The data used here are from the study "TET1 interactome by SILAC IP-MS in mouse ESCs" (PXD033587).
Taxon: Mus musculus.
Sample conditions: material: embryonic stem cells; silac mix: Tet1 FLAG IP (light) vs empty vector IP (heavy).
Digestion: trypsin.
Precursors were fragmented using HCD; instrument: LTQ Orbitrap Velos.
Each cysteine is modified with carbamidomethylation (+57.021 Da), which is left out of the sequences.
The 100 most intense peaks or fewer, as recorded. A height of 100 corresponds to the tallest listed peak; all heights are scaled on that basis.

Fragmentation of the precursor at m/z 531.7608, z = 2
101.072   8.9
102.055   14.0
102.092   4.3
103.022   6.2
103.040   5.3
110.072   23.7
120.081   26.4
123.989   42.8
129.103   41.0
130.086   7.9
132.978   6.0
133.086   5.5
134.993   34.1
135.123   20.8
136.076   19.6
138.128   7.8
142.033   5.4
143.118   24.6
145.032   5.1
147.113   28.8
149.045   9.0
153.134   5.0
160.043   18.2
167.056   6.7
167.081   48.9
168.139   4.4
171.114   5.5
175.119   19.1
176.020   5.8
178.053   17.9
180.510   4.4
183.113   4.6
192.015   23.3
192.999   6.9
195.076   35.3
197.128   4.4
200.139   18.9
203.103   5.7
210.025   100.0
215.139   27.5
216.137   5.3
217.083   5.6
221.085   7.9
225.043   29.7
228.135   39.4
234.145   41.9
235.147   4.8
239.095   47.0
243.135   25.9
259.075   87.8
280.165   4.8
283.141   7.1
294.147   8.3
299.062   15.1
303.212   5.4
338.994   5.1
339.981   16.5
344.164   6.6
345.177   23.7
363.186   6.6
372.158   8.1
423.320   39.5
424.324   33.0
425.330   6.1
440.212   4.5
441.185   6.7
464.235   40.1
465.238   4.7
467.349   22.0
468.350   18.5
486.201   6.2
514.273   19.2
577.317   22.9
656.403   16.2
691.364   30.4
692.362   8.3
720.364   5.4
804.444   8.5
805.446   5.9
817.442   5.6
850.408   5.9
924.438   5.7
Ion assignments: y1 +K at 147.113, y2 +S at 234.145, y3 +E at 363.186, y4 +T at 464.235, y5 +L at 577.317, y6 +N at 691.364, y7 +I at 804.444, b2 +[Gln->pyro-Glu]-QM[Oxidation] at 259.075, b3 +I at 372.158, b4 +N at 486.201, y1-H2O at 129.103, y1-NH3 at 130.086, y2-H2O at 216.137, y3-H2O at 345.177, b2-CH4SO at 195.076, a3 at 344.164, Imm-Q at 101.072, Imm-E at 102.055, y2 13C at 235.147, y4 13C at 465.238, y6 13C at 692.362, y7 13C at 805.446
Sequences that fit:
  [Gln->pyro-Glu]-QM[Oxidation]INLTESK: secure, 99%
Mass error: +0.7 ppm
Matched intensity: 31%
Source protein: MORC family CW-type zinc finger protein 3 (Morc3, F7BJB9)
Position in protein: 155-163
Taxon: Mus musculus